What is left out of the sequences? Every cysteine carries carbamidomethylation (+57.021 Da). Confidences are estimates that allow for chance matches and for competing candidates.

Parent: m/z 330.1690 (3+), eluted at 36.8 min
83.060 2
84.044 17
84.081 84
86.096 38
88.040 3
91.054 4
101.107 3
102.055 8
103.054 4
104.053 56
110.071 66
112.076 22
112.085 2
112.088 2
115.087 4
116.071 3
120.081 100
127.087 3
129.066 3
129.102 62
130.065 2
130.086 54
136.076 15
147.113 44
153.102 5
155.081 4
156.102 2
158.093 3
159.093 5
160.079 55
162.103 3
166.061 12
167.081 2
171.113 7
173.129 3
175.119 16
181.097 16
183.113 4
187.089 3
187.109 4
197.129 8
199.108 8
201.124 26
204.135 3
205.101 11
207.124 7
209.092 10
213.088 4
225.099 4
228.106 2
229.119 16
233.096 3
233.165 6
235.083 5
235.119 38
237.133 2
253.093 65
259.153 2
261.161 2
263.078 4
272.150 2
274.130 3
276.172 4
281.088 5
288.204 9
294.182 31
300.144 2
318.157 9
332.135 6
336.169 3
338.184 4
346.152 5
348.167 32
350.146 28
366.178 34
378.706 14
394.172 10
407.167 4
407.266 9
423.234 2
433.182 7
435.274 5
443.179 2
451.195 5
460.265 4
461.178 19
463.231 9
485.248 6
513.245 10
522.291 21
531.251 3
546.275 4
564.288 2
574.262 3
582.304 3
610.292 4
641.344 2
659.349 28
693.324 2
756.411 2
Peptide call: MTPHDIFK (99%)
Chemical formula: C45H69N11O12S
Theoretical neutral mass: 987.4848 Da
Mass error: +0.4 ppm
Bond coverage: 6 of 7
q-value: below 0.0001
Organism: Toxoplasma gondii
Measured neutral mass: 987.485 Da
Residues whose order the peaks leave open: M1-T2
Labelled peaks: imm. F at 120.081, imm. K-NH3 at 84.081, imm. H at 110.071, y1-H2O at 129.102, imm. M at 104.053, y1-NH3 at 130.086, y1 at 147.113, imm. L/I at 86.096, internal HDI at 366.178, b6^2 at 348.167, y2 at 294.182, y5 at 659.349, internal PHD at 350.146, y4 at 522.291, y6^2 at 378.706, a2 at 205.101, internal HDIF at 513.245, internal TPH-H2O at 318.157, y3 at 407.266, internal PHDI at 463.231, internal TPHD at 451.195, y2-H2O at 276.172, b4-H2O^2 at 225.099, b2 at 233.096, imm. D at 88.040, imm. K at 101.107, y3^2 at 204.135, internal TPH at 336.169, y5-H2O at 641.344, y6 at 756.411

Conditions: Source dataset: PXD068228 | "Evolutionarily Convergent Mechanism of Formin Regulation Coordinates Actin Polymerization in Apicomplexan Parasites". In terms of species, the sample is from Toxoplasma gondii ME49. Sample details: strain: ME49; extract: in-gel tryptic digest. Proteolysis was carried out with trypsin. Run on Orbitrap Eclipse.